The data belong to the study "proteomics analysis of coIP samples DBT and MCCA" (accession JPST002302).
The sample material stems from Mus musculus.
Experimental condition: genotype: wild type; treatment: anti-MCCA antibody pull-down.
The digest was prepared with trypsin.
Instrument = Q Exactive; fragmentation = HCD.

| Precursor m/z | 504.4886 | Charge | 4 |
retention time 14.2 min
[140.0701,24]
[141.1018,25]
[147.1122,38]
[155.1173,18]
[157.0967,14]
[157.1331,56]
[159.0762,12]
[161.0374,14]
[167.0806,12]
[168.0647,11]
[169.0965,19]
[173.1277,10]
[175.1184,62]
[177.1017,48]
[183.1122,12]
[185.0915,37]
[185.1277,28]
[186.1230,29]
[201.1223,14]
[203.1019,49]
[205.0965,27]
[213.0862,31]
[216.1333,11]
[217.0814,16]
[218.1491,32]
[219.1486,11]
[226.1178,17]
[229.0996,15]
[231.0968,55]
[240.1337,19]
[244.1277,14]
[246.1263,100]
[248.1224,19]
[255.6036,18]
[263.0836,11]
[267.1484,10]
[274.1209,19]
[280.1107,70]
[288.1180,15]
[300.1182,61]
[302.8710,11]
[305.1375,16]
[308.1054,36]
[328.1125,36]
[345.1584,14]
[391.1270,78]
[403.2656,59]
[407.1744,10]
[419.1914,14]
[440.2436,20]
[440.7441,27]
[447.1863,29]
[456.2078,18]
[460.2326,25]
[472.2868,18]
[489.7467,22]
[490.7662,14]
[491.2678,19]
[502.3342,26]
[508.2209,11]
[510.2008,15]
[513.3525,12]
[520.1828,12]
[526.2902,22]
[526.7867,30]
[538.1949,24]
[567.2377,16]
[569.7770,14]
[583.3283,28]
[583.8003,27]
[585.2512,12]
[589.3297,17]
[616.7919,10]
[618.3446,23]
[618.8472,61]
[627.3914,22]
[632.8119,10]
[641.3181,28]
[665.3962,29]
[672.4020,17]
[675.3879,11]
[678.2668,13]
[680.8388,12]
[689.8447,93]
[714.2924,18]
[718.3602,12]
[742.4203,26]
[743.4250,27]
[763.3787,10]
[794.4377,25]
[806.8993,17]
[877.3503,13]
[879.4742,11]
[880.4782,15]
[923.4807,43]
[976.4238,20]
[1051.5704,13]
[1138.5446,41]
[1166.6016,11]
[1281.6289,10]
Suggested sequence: TEC[+57.0215]FVPDDKEEYVK[+57.0215]AK (0.90)
PTMs: carbamidomethylation on C3 and carbamidomethylation on K14 | Elemental formula: C88H135N21O31S | Precursor error: -5.0 ppm | Backbone bonds with an ion: 14 of 15 | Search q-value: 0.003 | From protein: Myosin-6 (Myh6, Q02566) | Location: 35-50 | Organism: Mus musculus | Measured neutral mass: 2013.925 Da
Fragment matches: 147.11 is y1, 201.12 is y2-17, 203.10 is a2, 213.09 is b2-18, 218.15 is y2, 231.10 is b2, 328.11 is int(PDD), 391.13 is b3, 403.27 is y3, 407.17 is int(C[+57.0215]FV), 456.21 is int(PDDK), 460.23 is y11(3+), 502.33 is y4, 510.20 is a4, 520.18 is b4-18, 526.29 is y8(2+), 538.19 is b4, 583.80 is y9(2+), 585.25 is int(PDDKE), 641.32 is y10(2+), 665.40 is y5, 680.84 is y11-18(2+), 689.84 is y11(2+), 714.29 is int(PDDKEE), 794.44 is y6, 923.48 is y7, 1051.57 is y8, 1166.60 is y9, 1281.63 is y10